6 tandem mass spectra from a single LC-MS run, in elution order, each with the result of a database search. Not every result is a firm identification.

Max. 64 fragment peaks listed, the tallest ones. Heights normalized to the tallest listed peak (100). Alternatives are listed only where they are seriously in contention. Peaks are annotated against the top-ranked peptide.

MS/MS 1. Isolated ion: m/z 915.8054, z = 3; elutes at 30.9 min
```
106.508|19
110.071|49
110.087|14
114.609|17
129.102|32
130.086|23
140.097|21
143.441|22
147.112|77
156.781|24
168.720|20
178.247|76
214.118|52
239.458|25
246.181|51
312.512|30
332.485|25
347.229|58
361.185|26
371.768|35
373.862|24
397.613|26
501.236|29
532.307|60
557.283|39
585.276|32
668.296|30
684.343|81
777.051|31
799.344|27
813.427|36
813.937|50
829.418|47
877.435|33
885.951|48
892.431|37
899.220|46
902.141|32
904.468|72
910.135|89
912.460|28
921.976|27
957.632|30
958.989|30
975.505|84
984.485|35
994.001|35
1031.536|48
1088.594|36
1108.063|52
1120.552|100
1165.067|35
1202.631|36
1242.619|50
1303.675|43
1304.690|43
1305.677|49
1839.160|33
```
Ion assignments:
m/z 110.07: imm(H)
m/z 129.10: y1-H2O
m/z 130.09: y1-NH3
m/z 147.11: y1
m/z 214.12: b2
m/z 246.18: y2
m/z 347.23: y3
m/z 361.19: b3
m/z 532.31: y5
m/z 557.28: a5
m/z 585.28: b5
m/z 684.34: b6
m/z 813.43: y15^2
m/z 829.42: b14^2
m/z 877.44: b15-NH3^2
m/z 885.95: b15^2
m/z 892.43: b8
m/z 904.47: y9
m/z 910.14: precursor-NH3^3
m/z 912.46: b16-H2O^2
m/z 975.51: y10
m/z 984.49: b18-H2O^2
m/z 1031.54: y19^2
m/z 1088.59: y11
m/z 1120.55: b10
m/z 1202.63: y12
m/z 1303.68: y13
Peptide candidates: {"VNFSHVHAIDKH(+57.02)TNLAGSIDNATVK": 0.35, "VNFSHVHAIDK(+57.02)HTNLAGSIDNATVK": 0.35}

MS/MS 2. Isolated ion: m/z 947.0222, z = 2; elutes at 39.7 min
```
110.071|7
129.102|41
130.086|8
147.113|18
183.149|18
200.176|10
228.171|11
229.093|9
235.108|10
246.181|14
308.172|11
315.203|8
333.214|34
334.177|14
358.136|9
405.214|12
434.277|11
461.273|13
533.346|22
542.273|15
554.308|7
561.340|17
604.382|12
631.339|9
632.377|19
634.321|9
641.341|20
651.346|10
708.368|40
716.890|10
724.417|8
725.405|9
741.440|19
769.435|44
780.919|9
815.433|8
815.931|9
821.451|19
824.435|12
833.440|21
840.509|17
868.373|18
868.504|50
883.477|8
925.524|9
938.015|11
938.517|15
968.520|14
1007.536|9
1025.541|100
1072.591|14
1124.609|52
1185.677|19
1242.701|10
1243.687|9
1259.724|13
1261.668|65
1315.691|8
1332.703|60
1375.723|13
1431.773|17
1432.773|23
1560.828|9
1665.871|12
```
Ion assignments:
m/z 110.07: imm(H)
m/z 129.10: y1-H2O
m/z 130.09: y1-NH3
m/z 147.11: y1
m/z 200.18: a2
m/z 228.17: b2
m/z 235.11: internal SF
m/z 246.18: y2
m/z 308.17: internal VAH
m/z 315.20: b3
m/z 333.21: y3
m/z 334.18: internal VSF
m/z 405.21: internal SFVA
m/z 461.27: y4
m/z 533.35: a5
m/z 561.34: b5
m/z 604.38: a6
m/z 631.34: y11^2
m/z 632.38: b6
m/z 634.32: y5-NH3
m/z 651.35: y5
m/z 708.37: y6
m/z 716.89: b13^2
m/z 741.44: a7
m/z 769.44: b7
m/z 780.92: b14^2
m/z 815.43: b15-H2O^2
m/z 815.93: b15-H2O^2 M+1
m/z 821.45: y7
m/z 824.44: b15^2
m/z 833.44: y15^2
m/z 840.51: a8
m/z 868.50: b8
m/z 925.52: b9
m/z 938.02: precursor-H2O^2
m/z 938.52: precursor-NH3^2
m/z 968.52: y8
m/z 1007.54: y9-H2O
m/z 1025.54: y9
m/z 1072.59: b10
m/z 1124.61: y10
m/z 1185.68: b11
m/z 1242.70: b12
m/z 1261.67: y11
m/z 1315.69: y12-NH3
m/z 1332.70: y12
m/z 1431.77: y13
m/z 1432.77: b13
m/z 1560.83: b14
m/z 1665.87: y15
Peptide candidates: {"KVSFVAHVGFLGW(+3.99)QSVK": 0.90}
Precursor mass error: -0.5 ppm

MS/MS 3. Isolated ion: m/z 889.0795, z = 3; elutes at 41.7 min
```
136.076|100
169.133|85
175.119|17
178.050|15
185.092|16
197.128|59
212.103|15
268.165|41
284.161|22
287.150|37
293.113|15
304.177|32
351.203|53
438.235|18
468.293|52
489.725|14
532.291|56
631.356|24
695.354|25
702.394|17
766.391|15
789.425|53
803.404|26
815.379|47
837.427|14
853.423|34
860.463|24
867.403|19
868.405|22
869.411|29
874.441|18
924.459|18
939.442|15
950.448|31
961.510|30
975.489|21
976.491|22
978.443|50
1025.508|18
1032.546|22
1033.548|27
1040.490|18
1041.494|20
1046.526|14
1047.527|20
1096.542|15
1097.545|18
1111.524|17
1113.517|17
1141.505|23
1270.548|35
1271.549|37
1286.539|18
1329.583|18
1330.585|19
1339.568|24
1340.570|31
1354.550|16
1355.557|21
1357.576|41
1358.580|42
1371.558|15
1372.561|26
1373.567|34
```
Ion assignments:
m/z 136.08: imm(Y)
m/z 175.12: y1
m/z 284.16: internal P(+15.99)VA
m/z 287.15: b2-NH3
m/z 304.18: b2
m/z 468.29: y4-CH4SO
m/z 489.73: b8^2
m/z 532.29: y4
m/z 631.36: y5-CH4SO
m/z 695.35: y5
m/z 702.39: y6-CH4SO
m/z 766.39: y6
m/z 789.43: y7-CH4SO
m/z 815.38: b7
m/z 853.42: y7
m/z 860.46: y8-CH4SO
m/z 924.46: y8
m/z 950.45: a8
m/z 961.51: y9-CH4SO
m/z 978.44: b8
m/z 1025.51: y9
m/z 1032.55: y10-CH4SO
m/z 1033.55: y10-CH4SO M+1
m/z 1096.54: y10
m/z 1097.55: y10 M+1
m/z 1113.52: a9
m/z 1141.51: b9
m/z 1270.55: b10
m/z 1271.55: b10 M+1
m/z 1329.58: a11
m/z 1330.59: a11 M+1
m/z 1339.57: b11-H2O
m/z 1340.57: b11-H2O M+1
m/z 1357.58: b11
m/z 1358.58: b11 M+1
Peptide candidates: {"FRPNEGNYYESP(+15.99)VATASAYPLM(+15.99)R": 0.70}

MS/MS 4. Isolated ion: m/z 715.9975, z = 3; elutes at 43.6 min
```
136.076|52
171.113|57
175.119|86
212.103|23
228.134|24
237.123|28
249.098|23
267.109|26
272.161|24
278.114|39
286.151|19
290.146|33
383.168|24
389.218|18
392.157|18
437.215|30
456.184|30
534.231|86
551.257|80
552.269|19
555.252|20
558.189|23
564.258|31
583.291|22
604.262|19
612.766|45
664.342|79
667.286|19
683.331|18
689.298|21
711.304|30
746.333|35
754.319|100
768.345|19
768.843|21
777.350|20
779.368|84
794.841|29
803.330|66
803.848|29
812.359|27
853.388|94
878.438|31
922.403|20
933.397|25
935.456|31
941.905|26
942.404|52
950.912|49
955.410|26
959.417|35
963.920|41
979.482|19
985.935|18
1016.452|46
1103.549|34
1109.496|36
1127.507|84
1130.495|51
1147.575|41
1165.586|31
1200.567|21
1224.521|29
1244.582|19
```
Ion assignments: no assignments
Peptide candidates: unidentified

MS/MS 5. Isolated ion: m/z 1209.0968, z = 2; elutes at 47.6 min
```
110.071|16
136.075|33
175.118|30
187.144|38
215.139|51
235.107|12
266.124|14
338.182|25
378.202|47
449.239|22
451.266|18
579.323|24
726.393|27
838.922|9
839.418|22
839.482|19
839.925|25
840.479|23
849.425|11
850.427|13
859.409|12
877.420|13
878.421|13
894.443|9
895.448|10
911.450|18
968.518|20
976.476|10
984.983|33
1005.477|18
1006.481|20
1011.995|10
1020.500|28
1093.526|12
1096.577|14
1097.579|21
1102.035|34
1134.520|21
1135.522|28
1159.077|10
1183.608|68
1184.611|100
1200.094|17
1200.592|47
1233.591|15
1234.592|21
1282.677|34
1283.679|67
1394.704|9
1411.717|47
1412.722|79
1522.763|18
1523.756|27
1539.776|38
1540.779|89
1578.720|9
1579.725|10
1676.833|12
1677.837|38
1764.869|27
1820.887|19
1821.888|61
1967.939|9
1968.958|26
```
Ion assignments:
m/z 110.07: imm(H)
m/z 136.08: imm(Y)
m/z 175.12: y1
m/z 187.14: a2
m/z 215.14: b2
m/z 235.11: internal YA
m/z 266.12: internal HQ
m/z 338.18: y2
m/z 378.20: b3
m/z 449.24: b4
m/z 451.27: y3
m/z 579.32: y4
m/z 726.39: y5
m/z 839.42: y13^2
m/z 839.48: y6
m/z 839.93: y13^2 M+1
m/z 849.43: a8
m/z 859.41: b8-H2O
m/z 877.42: b8
m/z 878.42: b8 M+1
m/z 911.45: y15^2
m/z 968.52: y7
m/z 976.48: y16-NH3^2
m/z 984.98: y16^2
m/z 1005.48: b9
m/z 1006.48: b9 M+1
m/z 1012.00: y17-NH3^2
m/z 1020.50: y17^2
m/z 1093.53: y18-NH3^2
m/z 1097.58: y8
m/z 1102.04: y18^2
m/z 1134.52: b10
m/z 1135.52: b10 M+1
m/z 1184.61: y9
m/z 1200.09: precursor-H2O^2
m/z 1200.59: precursor-NH3^2
m/z 1233.59: b11
m/z 1234.59: b11 M+1
m/z 1283.68: y10
m/z 1394.70: y11-H2O
m/z 1412.72: y11
m/z 1522.76: y12-H2O
m/z 1523.76: y12-NH3
m/z 1540.78: y12
m/z 1578.72: b14
m/z 1579.73: b14 M+1
m/z 1677.84: y13
m/z 1764.87: y14
m/z 1820.89: b16-H2O
m/z 1821.89: y15
m/z 1968.96: y16
Peptide candidates: {"TLYAFGSHQEVSQ(+0.98)ELFQLYR": 0.85, "TLYAFGSHQ(+0.98)EVSQELFQLYR": 0.05}
Precursor mass error: +3.8 ppm

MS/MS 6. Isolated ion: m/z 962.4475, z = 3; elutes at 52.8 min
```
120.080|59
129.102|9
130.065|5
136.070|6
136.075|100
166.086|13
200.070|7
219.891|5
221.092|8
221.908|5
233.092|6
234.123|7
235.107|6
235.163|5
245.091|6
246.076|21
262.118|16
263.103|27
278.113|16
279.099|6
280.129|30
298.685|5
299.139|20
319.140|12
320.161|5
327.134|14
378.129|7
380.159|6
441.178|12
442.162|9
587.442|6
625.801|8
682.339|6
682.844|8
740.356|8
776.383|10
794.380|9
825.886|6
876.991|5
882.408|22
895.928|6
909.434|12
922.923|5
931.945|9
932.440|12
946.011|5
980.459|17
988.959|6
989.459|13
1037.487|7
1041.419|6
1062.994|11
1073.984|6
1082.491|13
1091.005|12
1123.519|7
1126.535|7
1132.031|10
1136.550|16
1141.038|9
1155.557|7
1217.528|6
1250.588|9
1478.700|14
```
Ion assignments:
m/z 120.08: imm(F)
m/z 136.08: imm(Y)
m/z 166.09: y1
m/z 262.12: y2-H2O
m/z 263.10: y2-NH3
m/z 278.11: internal YN
m/z 280.13: y2
m/z 299.14: internal YY-CO
m/z 319.14: internal NFG
m/z 320.16: internal GVY
m/z 327.13: internal YY
m/z 441.18: internal YYN
m/z 625.80: b11^2
m/z 682.34: b12^2
m/z 682.84: b12^2 M+1
m/z 794.38: b7
m/z 882.41: b16^2
m/z 931.95: b17^2
m/z 932.44: b17^2 M+1
m/z 980.46: b8
m/z 988.96: b18^2
m/z 989.46: b18^2 M+1
m/z 1037.49: b9
m/z 1082.49: b20-NH3^2
m/z 1091.01: b20^2
m/z 1132.03: b21-NH3^2
m/z 1136.55: b10
m/z 1250.59: b11
m/z 1478.70: b13
Peptide candidates: {"ADKDAH(+57.02)VWGVNLDGNNVNFGVYYNF": 0.35, "ADK(+57.02)DAHVWGVNLDGNNVNFGVYYNF": 0.30, "(+57.02)-ADKDAHVWGVNLDGNNVNFGVYYNF": 0.05}

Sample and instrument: The sample derives from Prevotella intermedia ATCC 25611 = DSM 20706. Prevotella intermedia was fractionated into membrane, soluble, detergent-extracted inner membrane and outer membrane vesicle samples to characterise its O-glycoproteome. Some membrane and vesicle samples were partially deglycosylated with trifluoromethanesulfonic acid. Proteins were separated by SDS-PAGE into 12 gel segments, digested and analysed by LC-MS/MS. Experimental condition: strain: ATCC 25611. Digestion of the proteins employed trypsin. Instrument of acquisition: Orbitrap Fusion Lumos.